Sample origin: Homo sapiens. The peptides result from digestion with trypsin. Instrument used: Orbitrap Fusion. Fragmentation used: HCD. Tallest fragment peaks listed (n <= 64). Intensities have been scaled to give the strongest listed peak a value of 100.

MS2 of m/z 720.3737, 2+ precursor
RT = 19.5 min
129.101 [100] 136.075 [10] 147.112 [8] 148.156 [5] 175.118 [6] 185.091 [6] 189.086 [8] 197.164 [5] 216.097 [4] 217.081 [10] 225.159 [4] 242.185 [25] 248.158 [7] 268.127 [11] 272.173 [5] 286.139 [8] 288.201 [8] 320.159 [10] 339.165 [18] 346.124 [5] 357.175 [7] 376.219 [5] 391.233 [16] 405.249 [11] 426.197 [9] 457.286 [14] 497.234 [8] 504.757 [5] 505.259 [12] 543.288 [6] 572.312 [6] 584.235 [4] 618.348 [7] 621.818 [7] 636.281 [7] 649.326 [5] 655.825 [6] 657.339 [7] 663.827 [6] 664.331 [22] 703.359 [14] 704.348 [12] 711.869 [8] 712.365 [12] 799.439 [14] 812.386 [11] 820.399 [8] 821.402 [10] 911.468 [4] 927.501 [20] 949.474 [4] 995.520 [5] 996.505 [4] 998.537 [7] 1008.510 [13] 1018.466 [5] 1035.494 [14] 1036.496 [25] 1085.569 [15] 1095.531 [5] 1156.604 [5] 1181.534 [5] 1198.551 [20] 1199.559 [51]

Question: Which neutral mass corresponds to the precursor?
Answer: 1438.733 Da, where the mass equals 2 times (m/z − 1.00728).

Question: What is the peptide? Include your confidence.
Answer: LKYSQSDLEQTK
Posterior probability: 0.99

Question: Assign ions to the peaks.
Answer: 147.112 y1, 248.158 y2, 376.219 y3, 505.259 y4, 618.348 y5, 820.399 y7, 1035.494 y9, 1198.551 y10, 663.827 y11++, 242.185 b2, 405.249 b3, 129.101 y1-H2O, 1018.466 y9-NH3, 1181.534 y10-NH3, 225.159 b2-NH3, 136.075 imm(Y)

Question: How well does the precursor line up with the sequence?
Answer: That is an error of +1.7 ppm, since the calculated m/z is 720.3725.

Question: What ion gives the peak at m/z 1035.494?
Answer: The ion at m/z 1035.494 is y9, corresponding to the last 9 residues (SQSDLEQTK), charge 1+.

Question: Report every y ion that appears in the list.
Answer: y1, y2, y3, y4, y5, y7, y9, y10 and y11.